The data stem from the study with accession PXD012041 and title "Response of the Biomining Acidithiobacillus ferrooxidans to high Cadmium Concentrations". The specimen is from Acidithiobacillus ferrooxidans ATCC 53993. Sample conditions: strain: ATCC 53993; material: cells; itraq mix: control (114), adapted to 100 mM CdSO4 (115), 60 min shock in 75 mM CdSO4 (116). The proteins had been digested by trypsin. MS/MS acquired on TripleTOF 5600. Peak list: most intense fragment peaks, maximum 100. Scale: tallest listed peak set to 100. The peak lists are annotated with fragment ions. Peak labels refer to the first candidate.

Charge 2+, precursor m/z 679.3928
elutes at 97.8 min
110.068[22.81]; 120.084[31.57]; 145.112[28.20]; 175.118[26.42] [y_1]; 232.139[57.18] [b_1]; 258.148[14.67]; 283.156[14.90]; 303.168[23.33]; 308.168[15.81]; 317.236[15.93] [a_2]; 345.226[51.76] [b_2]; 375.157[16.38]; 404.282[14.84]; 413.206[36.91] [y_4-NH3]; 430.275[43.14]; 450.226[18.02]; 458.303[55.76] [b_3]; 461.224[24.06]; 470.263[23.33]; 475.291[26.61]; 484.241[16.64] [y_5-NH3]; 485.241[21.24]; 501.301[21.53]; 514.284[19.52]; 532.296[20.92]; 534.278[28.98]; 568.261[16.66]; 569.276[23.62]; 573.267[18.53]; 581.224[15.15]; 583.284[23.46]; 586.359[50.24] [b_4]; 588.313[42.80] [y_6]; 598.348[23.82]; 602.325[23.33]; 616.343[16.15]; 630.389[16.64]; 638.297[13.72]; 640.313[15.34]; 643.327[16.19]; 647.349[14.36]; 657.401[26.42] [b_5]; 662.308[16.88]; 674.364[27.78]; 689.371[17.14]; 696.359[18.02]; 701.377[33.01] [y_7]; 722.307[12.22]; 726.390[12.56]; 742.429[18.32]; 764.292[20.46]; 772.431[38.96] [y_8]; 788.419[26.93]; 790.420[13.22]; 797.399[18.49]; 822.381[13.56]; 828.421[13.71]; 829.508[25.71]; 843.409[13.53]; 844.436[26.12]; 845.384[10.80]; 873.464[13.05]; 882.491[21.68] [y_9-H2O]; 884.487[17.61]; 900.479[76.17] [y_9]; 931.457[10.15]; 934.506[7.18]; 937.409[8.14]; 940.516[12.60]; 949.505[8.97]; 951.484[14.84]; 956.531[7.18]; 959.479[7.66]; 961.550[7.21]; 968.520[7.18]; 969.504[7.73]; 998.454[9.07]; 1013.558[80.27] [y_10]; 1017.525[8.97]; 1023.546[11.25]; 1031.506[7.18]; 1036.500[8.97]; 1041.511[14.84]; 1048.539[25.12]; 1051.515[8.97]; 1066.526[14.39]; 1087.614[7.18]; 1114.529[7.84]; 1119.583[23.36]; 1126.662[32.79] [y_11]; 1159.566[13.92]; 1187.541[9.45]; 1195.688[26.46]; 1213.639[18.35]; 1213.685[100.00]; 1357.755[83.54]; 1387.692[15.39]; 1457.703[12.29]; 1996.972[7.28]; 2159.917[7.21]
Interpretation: [iTRAQ4plex]-SILQALSAPSAR 99%
Mods: an iTRAQ 4-plex tag on the N-terminus
Theoretical neutral mass: 1356.7847 Da
Backbone bonds with an ion: 7 of 11
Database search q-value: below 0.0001
Protein's organism: Acidithiobacillus ferrooxidans
Neutral mass: 1356.771 Da